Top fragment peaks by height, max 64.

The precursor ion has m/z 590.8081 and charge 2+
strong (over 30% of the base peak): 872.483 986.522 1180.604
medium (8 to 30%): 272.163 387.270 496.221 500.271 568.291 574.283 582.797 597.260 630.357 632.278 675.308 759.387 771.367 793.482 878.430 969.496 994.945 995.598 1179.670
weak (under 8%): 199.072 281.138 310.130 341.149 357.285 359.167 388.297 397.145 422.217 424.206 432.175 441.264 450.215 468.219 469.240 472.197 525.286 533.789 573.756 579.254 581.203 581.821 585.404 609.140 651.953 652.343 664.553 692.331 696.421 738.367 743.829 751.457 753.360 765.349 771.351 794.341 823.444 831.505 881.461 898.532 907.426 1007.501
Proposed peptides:
  H[Carbamidomethyl]NLEQDLVR (weak, 60%)
  [Carbamidomethyl]-HNLEQDLVR (very weak, 25%)
These differ only in where the modification sits.
Taxon: Mus musculus
Peak identities, assuming the first:
387.27 y3
630.36 y5
872.48 y7
986.52 y8
422.22 b3
794.34 b6
907.43 b7
969.50 y8-NH3
281.14 a2
1180.60 precursor

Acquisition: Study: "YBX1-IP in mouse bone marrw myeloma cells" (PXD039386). The sample originates from Mus musculus. Conditions of this sample: material: bone marrow myeloma cells; treatment: immunoprecipitation with anti-YBX1 antibody; extract: YBX1 immunoprecipitate, in-gel trypsin digest. Protein cleavage by trypsin. Mass spectrometer Q Exactive HF, fragmentation CID.